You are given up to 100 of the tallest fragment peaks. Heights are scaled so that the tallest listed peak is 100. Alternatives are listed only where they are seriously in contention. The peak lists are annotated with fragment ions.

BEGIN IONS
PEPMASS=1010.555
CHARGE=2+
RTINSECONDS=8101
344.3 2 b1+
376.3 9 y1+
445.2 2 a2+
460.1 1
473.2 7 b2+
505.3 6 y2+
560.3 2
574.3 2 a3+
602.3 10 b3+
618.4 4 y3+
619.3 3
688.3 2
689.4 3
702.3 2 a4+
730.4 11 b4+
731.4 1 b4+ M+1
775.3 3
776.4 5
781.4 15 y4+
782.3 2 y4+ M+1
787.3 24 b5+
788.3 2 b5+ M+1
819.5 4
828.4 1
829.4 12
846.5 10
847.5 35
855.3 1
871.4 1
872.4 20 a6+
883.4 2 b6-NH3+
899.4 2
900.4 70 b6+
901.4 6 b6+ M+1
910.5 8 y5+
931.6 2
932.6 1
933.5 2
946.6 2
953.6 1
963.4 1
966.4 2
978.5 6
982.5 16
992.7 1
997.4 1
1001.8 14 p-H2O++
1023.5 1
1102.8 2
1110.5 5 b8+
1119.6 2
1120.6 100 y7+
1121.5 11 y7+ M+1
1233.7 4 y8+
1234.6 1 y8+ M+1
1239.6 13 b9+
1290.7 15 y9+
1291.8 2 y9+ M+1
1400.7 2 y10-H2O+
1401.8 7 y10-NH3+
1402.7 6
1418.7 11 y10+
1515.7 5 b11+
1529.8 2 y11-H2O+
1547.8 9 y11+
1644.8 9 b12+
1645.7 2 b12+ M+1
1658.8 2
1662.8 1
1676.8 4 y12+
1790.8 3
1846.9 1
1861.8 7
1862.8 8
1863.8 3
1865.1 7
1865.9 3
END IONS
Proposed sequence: (+229.16)-NEEQGIPLEYLEK(+229.16) (99%)
Mods: a TMT 6/10/11-plex tag on the N-terminus and a TMT 6/10/11-plex tag on K13
Matched intensity: 72%
Protein match: Deoxycytidine kinase (DCK, P27707)
Protein positions: 195-207
Species: Homo sapiens
Residues the ladder does not order: P7-L8

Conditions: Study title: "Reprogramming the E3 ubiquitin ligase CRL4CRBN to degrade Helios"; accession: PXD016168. Origin (species): Homo sapiens. Sample details: run type: fraction series; strain: Jurkat; material: cells; health: T-cell acute lymphoblastic leukemia cell line; time: 4 hours; tmt channels: vehicle (DMSO) x3, ALV1 1 µM, ALV2 1 µM; fraction: 3. The sample was digested using trypsin. Which instrument and fragmentation? Orbitrap Fusion Lumos and CID. Fragment m/z values are accurate only to about 0.5.